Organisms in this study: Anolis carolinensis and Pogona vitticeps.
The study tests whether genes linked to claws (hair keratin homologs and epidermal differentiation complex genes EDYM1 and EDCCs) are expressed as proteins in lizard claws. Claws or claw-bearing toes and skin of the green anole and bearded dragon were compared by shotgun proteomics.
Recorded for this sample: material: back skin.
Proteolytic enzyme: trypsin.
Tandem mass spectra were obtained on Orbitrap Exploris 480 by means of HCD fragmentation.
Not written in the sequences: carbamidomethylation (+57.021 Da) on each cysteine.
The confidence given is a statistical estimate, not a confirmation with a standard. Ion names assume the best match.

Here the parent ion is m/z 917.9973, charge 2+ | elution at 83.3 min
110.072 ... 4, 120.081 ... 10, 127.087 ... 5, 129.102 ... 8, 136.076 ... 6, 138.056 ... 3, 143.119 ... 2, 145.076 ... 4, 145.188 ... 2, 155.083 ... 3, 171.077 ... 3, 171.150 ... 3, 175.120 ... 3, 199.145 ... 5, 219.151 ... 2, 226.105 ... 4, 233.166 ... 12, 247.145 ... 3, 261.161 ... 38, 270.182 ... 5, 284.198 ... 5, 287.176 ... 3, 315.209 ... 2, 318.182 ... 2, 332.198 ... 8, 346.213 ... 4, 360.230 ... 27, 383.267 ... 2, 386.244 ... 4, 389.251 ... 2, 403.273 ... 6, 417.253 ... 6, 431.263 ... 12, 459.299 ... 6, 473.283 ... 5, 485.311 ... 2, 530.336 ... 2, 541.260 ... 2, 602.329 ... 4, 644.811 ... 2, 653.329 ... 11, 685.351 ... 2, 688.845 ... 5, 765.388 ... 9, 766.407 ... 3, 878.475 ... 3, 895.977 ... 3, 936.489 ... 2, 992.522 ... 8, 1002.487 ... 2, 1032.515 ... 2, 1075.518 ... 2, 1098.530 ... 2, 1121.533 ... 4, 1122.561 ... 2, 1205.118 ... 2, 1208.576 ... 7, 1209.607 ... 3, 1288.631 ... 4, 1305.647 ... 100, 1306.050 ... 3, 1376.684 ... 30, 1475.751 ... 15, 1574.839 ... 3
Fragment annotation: 120.081 [F immonium]; 136.076 [Y immonium]; 171.150 [internal VV-CO]; 175.120 [y1]; 199.145 [internal VV]; 219.151 [internal FV-CO]; 233.166 [a2]; 247.145 [internal FV]; 261.161 [b2]; 270.182 [internal VVA]; 346.213 [internal FVV]; 360.230 [b3]; 417.253 [internal FVVA]; 459.299 [b4]; 473.283 [y4]; 530.336 [b5]; 541.260 [internal PSENI]; 602.329 [y5]; 644.811 [y11-NH3++]; 653.329 [y11++]; 688.845 [y12++]; 765.388 [y6]; 878.475 [y7]; 992.522 [y8]; 1288.631 [y11-NH3]; 1305.647 [y11]; 1376.684 [y12]; 1475.751 [y13]; 1574.839 [y14]
Peptide candidates: {"LFVVAPSENIYEQGLR": "99%"}
Modified residues: none
Formula: C84H131N21O25
Mass error: +9.6 ppm
Matched intensity: 73%
Cleavages seen: 10 of 15
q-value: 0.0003
Protein: Collagen alpha-2(VI) chain isoform X1 (COL6A2, A0A6J0VF06)
Observed mass: 1833.980 Da
Residues the ladder does not order: L1-F2, P6-E8, Q13-L15